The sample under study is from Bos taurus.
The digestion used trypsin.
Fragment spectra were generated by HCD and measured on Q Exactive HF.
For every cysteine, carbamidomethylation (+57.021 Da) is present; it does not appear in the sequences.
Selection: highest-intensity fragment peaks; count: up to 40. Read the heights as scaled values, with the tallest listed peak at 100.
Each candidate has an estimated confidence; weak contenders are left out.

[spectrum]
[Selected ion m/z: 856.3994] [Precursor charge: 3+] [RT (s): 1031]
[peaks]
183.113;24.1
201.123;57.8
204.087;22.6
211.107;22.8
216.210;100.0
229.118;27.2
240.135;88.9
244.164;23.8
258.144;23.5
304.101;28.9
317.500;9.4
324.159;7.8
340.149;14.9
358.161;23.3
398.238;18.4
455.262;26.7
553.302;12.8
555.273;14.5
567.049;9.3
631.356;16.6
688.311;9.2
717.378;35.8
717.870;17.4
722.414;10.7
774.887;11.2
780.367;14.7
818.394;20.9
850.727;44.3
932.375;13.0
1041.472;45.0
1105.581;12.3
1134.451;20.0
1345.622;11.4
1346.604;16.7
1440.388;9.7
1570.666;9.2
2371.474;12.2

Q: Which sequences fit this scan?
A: EVEKSDEDSDGDRPQASPGLGPGPK 0.99

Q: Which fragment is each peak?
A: {"244.16": "y2", "398.24": "y4", "455.26": "y5", "722.41": "y8", "1105.58": "y12", "553.30": "y12++", "631.36": "y13++", "717.38": "y15++", "774.89": "y16++", "818.39": "y17++", "1041.47": "y21++", "229.12": "b2", "358.16": "b3", "688.31": "b6", "932.38": "b8", "1134.45": "b10", "211.11": "b2-H2O", "340.15": "b3-H2O", "555.27": "b5-H2O", "201.12": "a2", "850.73": "precursor-NH3+++", "240.14": "internal-EK-H2O", "258.14": "internal-EK"}

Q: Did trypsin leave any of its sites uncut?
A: The missed-cleavage count is 1, with no cut after K4.

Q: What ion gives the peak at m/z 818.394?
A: The ion y17++ gives the peak at m/z 818.394; it corresponds to the last 17 residues (SDGDRPQASPGLGPGPK), charge 2+.

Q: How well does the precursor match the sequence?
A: The deviation from the calculated m/z of 856.4000 is -0.8 ppm.